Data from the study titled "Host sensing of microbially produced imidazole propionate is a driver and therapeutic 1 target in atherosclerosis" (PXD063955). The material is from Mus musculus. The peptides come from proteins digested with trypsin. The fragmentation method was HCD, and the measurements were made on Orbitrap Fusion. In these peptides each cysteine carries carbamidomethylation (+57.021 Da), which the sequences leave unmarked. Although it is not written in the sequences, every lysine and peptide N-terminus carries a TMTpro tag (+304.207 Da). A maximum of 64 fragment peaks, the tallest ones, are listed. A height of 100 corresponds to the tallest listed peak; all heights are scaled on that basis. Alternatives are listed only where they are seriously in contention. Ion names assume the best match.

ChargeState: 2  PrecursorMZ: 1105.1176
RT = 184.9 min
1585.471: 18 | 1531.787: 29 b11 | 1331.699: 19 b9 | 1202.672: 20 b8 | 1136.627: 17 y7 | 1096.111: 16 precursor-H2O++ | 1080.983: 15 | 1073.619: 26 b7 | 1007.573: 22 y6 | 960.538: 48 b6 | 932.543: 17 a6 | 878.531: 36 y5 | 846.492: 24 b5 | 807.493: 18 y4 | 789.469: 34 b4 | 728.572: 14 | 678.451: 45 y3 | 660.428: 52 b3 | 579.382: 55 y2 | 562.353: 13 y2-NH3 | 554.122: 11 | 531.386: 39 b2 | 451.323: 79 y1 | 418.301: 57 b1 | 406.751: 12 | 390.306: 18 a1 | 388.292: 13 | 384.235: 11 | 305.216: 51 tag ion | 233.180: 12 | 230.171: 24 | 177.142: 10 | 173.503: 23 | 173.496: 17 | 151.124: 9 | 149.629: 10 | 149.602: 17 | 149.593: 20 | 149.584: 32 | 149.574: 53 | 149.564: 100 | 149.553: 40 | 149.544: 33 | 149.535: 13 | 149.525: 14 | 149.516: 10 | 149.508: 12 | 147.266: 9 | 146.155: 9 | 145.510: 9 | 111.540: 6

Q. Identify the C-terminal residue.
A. K = lysine.

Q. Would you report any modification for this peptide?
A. No, none.

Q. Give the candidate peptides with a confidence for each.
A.
1. LLEEGNIEEAEVQK, probability 0.99

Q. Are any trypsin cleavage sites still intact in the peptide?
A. Zero missed sites.

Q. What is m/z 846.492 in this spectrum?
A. You are looking at b5 at m/z 846.492, which corresponds to the first 5 residues (LLEEG), charge 1+.

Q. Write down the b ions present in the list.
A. b1, b2, b3, b4, b5, b6, b7, b8, b9 and b11.

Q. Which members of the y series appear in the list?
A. y1, y2, y3, y4, y5, y6 and y7.